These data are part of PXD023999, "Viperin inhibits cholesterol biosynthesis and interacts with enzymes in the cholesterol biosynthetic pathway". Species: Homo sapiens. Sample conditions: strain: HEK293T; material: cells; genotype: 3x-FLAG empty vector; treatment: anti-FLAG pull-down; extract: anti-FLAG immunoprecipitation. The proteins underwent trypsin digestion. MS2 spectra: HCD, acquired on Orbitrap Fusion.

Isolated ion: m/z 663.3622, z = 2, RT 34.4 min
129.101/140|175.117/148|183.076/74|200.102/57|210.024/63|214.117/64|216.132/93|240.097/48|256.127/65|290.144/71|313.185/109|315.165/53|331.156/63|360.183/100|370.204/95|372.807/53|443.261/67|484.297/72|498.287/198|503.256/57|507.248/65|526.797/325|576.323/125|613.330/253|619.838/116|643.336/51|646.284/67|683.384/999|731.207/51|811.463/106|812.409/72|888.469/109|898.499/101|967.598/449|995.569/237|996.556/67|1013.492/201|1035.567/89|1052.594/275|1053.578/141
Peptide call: SSVGPSKPVSQPR
ID confidence: 99%
Mods: none; Molecular formula: C56H96N18O19; Calculated mass: 1324.7099 Da; Error: -0.0 ppm; Matched intensity: 58%; Bond coverage: 8 of 12; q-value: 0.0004; Protein match: Spindlin-1 (SPIN1, Q9Y657); Residues: 38-50; Order not fixed by the main ion series: P8-P12
Peak assignments: 683.384 [y(6)] | 526.797 [y(10)^2] | 1052.594 [y(10)] | 995.569 [y(9)] | 498.287 [y(9)^2] | 175.117 [y(1)] | 576.323 [y(11)^2] | 619.838 [y(12)^2] | 313.185 [int. PSK] | 811.463 [y(7)] | 898.499 [y(8)] | 370.204 [int. GPSK] | 216.132 [int. SK] | 1035.567 [y(10)-17] | 256.127 [b(3)-18] | 331.156 [b(4)] | 315.165 [int. VSQ] | 643.336 [b(7)]